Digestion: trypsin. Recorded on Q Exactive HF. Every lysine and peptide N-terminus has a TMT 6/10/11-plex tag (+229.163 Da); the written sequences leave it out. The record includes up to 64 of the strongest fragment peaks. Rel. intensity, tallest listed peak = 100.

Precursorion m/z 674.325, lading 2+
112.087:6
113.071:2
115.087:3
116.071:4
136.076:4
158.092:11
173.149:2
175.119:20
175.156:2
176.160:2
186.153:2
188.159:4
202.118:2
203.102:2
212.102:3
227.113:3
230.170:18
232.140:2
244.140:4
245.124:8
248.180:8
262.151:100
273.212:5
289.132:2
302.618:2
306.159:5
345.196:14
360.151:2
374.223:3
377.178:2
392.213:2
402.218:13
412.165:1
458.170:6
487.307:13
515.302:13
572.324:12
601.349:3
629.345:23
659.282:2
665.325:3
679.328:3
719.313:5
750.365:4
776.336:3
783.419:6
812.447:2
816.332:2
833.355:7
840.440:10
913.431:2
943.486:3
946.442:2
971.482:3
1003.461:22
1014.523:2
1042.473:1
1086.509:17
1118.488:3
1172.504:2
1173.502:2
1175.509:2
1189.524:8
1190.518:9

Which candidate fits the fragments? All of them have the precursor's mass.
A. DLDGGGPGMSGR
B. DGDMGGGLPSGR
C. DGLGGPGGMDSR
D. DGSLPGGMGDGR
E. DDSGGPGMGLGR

C, sequence DGLGGPGGMDSR. Counting the matched b and y ions gives 4 for A, 6 for B, 17 for C, 6 for D and 4 for E.

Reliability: high
Peak labels: y1 at 175.119 | y2 at 262.151 | y3 at 377.178 | y7 at 719.313 | y8 at 776.336 | y9 at 833.355 | y10 at 946.442 | y11 at 1003.461 | b1 at 345.196 | b2 at 402.218 | b3 at 515.302 | b4 at 572.324 | b5 at 629.345 | b7 at 783.419 | b8 at 840.440 | b9 at 971.482 | b10 at 1086.509 | y1-NH3 at 158.092 | y2-H2O at 244.140 | y2-NH3 at 245.124 | y3-NH3 at 360.151 | y9-NH3 at 816.332 | a2 at 374.223 | a3 at 487.307 | a5 at 601.349 | a8 at 812.447 | a9 at 943.486 | parent-H2O²⁺ at 665.325 | int(GGP) at 212.102 | int(PGGMD) at 458.170 | Imm-R-NH3 at 112.087 | whole tag at 230.170